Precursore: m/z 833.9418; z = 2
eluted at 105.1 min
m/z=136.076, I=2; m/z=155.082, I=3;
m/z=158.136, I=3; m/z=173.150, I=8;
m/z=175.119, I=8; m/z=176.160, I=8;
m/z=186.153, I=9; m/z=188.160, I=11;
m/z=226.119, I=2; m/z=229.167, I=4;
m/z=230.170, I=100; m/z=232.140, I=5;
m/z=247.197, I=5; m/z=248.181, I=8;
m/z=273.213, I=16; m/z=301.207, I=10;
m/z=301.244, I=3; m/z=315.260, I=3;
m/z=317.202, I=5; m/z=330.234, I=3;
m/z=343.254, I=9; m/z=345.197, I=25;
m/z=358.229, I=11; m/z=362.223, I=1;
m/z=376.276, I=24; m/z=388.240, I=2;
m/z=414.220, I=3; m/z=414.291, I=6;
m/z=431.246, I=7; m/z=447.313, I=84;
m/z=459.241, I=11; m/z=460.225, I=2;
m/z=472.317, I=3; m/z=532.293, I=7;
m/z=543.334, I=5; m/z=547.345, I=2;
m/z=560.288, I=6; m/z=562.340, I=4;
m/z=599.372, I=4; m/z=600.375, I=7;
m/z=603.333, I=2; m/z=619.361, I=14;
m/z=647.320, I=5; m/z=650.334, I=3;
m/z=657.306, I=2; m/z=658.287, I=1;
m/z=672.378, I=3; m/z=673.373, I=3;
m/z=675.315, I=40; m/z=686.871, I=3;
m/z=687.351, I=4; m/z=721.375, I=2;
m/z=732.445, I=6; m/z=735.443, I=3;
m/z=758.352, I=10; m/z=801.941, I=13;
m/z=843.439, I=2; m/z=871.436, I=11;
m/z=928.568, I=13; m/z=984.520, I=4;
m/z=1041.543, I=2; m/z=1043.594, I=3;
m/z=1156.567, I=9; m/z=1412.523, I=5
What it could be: {"(tmt)-DNTDM(ox)LLGDAK(tmt)": "confident, 99%"}
Precursor mass error: +2.5 ppm | Intensity explained: 67% | Measured neutral mass: 1665.869 Da
Fragment matches: 376.28 [y1], 447.31 [y2], 562.34 [y3], 619.36 [y4], 732.45 [y5], 345.20 [b1], 459.24 [b2], 560.29 [b3], 675.32 [b4], 928.57 [y7-64], 1043.59 [y8-64], 657.31 [b4-18], 658.29 [b4-17], 758.35 [b5-64], 871.44 [b6-64], 984.52 [b7-64], 1041.54 [b8-64], 1156.57 [b9-64], 317.20 [a1], 431.25 [a2], 532.29 [a3], 647.32 [a4], 801.94 [precursor-64^2+], 230.17 [intact tag]

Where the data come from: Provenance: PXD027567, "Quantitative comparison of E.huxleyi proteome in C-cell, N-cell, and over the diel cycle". Organism: Emiliania huxleyi. Proteins were digested with trypsin. MS/MS on Q Exactive HF, fragmentation by HCD.